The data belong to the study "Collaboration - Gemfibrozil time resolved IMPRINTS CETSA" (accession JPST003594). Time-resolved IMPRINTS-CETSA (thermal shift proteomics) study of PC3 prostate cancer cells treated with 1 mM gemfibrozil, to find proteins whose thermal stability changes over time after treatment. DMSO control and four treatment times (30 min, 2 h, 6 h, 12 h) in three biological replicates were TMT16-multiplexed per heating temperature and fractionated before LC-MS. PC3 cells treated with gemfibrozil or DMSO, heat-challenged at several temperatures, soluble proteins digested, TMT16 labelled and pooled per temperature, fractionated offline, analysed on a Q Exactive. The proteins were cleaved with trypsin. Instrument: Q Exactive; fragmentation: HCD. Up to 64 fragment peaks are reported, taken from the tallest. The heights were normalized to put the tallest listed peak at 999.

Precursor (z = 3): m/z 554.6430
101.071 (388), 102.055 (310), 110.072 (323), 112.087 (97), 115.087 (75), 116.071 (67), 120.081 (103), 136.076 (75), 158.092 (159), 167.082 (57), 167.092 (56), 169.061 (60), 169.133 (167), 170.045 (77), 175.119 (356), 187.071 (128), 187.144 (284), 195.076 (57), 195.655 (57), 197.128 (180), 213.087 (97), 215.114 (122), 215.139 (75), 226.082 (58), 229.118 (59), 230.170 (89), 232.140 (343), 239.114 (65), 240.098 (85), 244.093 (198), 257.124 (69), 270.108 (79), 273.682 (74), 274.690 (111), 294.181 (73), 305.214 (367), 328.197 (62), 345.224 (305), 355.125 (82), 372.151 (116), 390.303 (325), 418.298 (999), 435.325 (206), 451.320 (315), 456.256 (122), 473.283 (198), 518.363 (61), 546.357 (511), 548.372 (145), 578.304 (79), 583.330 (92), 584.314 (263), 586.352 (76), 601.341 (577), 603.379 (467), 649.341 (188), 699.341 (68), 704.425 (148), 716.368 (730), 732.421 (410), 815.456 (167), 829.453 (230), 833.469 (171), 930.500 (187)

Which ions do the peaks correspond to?
175.119 -> y1 +R | 232.140 -> y2 +G | 345.224 -> y3 +L | 473.283 -> y4 +Q | 601.341 -> y5 +Q | 716.368 -> y6 +D | 829.453 -> y7 +L | 930.500 -> y8 +T | 418.298 -> b1 +[TMTpro]-L | 546.357 -> b2 +Q | 603.379 -> b3 +G | 732.421 -> b4 +E | 833.469 -> b5 +T | 158.092 -> y1-NH3 | 215.114 -> y2-NH3 | 328.197 -> y3-NH3 | 456.256 -> y4-NH3 | 584.314 -> y5-NH3 | 699.341 -> y6-NH3 | 586.352 -> b3-NH3 | 815.456 -> b5-H2O | 390.303 -> a1 | 518.363 -> a2 | 704.425 -> a4 | 169.061 -> int GE-H2O | 187.071 -> int GE | 187.144 -> int TL-CO | 197.128 -> int TL-H2O | 215.139 -> int TL | 229.118 -> int LD | 244.093 -> int DQ | 257.124 -> int QQ | 372.151 -> int DQQ | 101.071 -> imm(Q) | 102.055 -> imm(E) | 112.087 -> imm(R-NH3) | 305.214 -> cleaved tag

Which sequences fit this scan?
[TMTpro]-LQGETLDQQLGR, probability 99%

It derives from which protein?
NPC intracellular cholesterol transporter 1 (NPC1, O15118), residues 715 to 726.

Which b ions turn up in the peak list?
b1, b2, b3, b4 and b5.